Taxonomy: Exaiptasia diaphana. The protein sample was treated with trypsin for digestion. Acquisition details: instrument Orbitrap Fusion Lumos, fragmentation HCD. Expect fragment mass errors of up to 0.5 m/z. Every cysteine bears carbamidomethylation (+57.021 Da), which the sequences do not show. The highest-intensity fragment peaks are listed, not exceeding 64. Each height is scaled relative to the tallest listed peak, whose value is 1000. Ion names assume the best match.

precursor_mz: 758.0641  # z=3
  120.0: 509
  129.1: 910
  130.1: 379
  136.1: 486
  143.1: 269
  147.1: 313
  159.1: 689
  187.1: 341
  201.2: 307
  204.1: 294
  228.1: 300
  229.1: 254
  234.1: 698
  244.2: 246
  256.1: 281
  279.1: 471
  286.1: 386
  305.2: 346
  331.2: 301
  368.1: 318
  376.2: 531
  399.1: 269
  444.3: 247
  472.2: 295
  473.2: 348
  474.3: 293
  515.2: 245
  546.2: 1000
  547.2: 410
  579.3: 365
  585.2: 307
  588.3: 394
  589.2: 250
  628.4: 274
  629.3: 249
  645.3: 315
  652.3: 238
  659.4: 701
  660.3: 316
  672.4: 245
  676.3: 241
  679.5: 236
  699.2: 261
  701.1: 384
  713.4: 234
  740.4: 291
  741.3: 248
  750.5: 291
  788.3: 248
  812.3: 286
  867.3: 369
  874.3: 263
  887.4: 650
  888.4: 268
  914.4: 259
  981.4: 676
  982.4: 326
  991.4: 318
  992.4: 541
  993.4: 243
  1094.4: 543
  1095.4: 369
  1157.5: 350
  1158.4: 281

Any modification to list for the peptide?
None.

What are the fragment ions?
147.1: y1; 204.1: y2; 305.2: y3; 376.2: y4; 546.2: y6; 659.4: y7; 887.4: y9; 444.3: y9^2; 228.1: b2; 699.2: b6; 812.3: b7; 472.2: y5-NH3; 547.2: y6 M+1; 660.3: y7 M+1; 888.4: y9 M+1

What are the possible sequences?
VKPDCVITLDDEDLIGIATGK
Conf.: 99%

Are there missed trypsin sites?
None.

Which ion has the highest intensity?
It is y6 at m/z 546.2: the last 6 residues (GIATGK), charge 1+.

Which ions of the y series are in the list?
y1, y2, y3, y4, y6, y7 and y9.